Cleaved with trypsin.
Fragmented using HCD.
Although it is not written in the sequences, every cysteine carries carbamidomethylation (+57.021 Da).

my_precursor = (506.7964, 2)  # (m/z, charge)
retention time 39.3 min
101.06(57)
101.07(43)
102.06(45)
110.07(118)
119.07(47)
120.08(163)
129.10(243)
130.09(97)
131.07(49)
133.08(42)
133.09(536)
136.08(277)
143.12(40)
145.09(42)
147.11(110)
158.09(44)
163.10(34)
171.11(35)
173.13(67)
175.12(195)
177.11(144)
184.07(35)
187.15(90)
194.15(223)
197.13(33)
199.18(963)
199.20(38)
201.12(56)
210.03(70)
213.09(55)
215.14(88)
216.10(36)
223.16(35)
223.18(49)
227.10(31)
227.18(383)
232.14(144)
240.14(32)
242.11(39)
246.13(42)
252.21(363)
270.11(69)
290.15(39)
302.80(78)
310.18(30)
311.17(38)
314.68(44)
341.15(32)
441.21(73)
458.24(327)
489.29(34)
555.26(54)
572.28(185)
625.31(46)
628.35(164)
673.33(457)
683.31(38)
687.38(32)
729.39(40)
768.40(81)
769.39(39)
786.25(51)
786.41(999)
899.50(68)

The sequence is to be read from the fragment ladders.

Neutral precursor mass: 1011.578 Da, from m/z 506.7964 at charge 2+.

y series, read from the C-terminus, starting from water plus a proton (19.018):
y1 175.12: +156.10 = R
y2 232.14: +57.02 = G
y4 458.24: +226.10 = a gap (could be E + P, in either order)
y5 572.28: +114.04 = N
y6 673.33: +101.05 = T
y7 786.41: +113.08 = L/I
y8 899.50: +113.09 = L/I
What is left from the last y ion to MH+: 113.09 = L/I

Reading, N- to C-terminus: LLLTN[226.10 Da]GR (unresolved stretches are given as masses). L is written for L/I.

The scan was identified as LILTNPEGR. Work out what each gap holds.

PE weighs 226.095, for the gap of 226.10.
Its calculated mass is 1011.571 Da, and the precursor gives 1011.578.

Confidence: confident, 99%
Fragment matches: [(175.12, "y1 +R"), (232.14, "y2 +G"), (458.24, "y4 +PE"), (572.28, "y5 +N"), (673.33, "y6 +T"), (786.41, "y7 +L"), (899.50, "y8 +I"), (227.18, "b2 +LI"), (158.09, "y1-NH3"), (441.21, "y4-NH3"), (555.26, "y5-NH3"), (768.40, "y7-H2O"), (769.39, "y7-NH3"), (199.18, "a2"), (187.15, "LT-CO internal"), (197.13, "LT-H2O internal"), (215.14, "LT internal"), (216.10, "TN internal"), (227.10, "PE internal"), (341.15, "NPE internal"), (102.06, "immonium E")]